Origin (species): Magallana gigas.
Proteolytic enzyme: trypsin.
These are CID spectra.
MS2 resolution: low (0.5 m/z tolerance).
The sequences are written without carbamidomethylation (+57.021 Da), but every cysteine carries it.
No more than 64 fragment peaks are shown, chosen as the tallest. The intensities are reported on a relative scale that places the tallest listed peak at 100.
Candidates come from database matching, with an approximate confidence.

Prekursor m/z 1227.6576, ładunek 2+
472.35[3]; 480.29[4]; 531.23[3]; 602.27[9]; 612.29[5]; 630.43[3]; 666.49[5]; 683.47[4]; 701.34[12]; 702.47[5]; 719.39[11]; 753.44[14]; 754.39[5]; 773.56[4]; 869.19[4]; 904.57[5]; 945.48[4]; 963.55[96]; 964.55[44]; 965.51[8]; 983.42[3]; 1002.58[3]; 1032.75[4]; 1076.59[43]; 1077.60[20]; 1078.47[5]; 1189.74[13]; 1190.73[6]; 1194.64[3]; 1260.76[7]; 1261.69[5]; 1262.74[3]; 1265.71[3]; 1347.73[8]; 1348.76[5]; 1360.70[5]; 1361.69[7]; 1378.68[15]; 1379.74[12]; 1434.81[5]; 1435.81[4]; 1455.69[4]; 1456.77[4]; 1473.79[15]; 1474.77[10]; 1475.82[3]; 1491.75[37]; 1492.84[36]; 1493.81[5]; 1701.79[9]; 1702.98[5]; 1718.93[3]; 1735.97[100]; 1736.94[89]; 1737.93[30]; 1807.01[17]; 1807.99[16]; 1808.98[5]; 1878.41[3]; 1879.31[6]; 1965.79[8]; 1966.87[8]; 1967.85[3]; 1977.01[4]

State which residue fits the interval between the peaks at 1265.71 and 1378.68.
Gap of 112.97 observed, consistent with residue mass 113.08 for leucine or isoleucine (L/I).

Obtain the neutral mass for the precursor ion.
2453.301 Da. Working: subtract the proton mass 1.00728 from the m/z, then multiply by 2.

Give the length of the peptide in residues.
Residues: 24.

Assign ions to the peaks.
1735.97 y16; 963.55 y8 or b10; 1736.94 y16 isotope; 1076.59 y9; 1491.75 y14 or b16; 1077.60 y9 isotope; 1807.01 y17; 1807.99 y17 isotope; 1473.79 b16-H2O or y14-H2O; 1378.68 b15; 753.44 y6; 1189.74 y10; 1379.74 b15 isotope; 701.34 b8-H2O; 719.39 b8; 1701.79 b18; 1347.73 y12; 1260.76 y11; 1361.69 b15-NH3; 1190.73 y10 isotope; 1348.76 y12 isotope; 1434.81 y13; 1360.70 b15-H2O; 1702.98 b18 isotope; 1261.69 y11 isotope; 666.49 y5; 754.39 y6 isotope; 702.47 b8-H2O isotope; 480.29 y4; 1435.81 y13 isotope; 1032.75 y20++; 630.43 b7-H2O; 1002.58 b11-H2O; 1265.71 b14; 1194.64 b13; 472.35 b5-H2O; 1718.93 y16-NH3

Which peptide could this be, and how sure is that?
SFGVVSAAPFGSSAILPISWGYIK
Estimated confidence: 0.99